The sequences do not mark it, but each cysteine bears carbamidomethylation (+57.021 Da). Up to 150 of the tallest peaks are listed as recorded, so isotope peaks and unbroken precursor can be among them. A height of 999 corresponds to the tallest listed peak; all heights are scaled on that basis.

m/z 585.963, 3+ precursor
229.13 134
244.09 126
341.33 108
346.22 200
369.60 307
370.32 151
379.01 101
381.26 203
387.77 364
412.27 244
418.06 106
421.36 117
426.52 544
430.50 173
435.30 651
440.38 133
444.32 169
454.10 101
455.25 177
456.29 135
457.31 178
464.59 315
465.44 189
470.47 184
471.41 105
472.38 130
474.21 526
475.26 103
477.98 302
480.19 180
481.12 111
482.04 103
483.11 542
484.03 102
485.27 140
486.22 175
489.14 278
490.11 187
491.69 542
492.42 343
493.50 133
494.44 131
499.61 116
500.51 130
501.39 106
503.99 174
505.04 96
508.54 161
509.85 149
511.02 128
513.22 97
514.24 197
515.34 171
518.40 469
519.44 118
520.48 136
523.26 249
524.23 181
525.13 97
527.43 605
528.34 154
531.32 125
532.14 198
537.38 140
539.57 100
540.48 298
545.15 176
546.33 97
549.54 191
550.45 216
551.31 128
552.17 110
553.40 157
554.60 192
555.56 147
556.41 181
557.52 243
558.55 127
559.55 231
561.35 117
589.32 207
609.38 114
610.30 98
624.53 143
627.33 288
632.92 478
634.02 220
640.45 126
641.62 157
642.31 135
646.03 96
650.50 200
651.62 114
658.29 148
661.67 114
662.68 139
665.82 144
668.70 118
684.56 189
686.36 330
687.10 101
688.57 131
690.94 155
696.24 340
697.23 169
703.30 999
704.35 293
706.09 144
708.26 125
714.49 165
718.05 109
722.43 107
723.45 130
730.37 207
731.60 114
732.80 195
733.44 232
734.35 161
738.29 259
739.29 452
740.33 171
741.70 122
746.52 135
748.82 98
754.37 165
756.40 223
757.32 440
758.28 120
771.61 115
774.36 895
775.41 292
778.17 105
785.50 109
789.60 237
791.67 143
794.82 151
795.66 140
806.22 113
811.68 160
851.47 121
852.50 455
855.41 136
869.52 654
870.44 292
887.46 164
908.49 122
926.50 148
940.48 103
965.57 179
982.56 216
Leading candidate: QNERLDIIANDQGNR, probability 99%
Modifications: none | Calculated monoisotopic mass: 1754.8660 Da | Explained intensity: 26% | Specificity: one end was not made by the enzyme | Stretches of unproven order: Q1-N2, E3-D6, G13-R15
Peak labels: 346.22 = y3, 387.77 = y7²⁺, 435.30 = b7²⁺, 474.21 = y4, 475.26 = y4 iso1, 491.69 = b8²⁺, 527.43 = b9²⁺, 589.32 = y5, 703.30 = y6, 704.35 = y6 iso1, 706.09 = b12²⁺, 756.40 = b6, 757.32 = y13²⁺, 774.36 = y7, 775.41 = y7 iso1, 869.52 = b7, 870.44 = b7 iso1, 887.46 = y8, 982.56 = b8

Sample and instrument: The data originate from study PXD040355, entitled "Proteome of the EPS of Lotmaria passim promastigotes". Sample conditions: organism: Lotmaria passim; material: extracellular polymeric substances with extracellular vesicles from promastigotes; time: late-log phase; extract: 100,000 x g ultracentrifugation pellet, in-gel trypsin digest. The peptides result from digestion with trypsin. Precursors were fragmented using CID; instrument: LTQ Orbitrap Velos. Expect fragment mass errors of up to 0.5 m/z.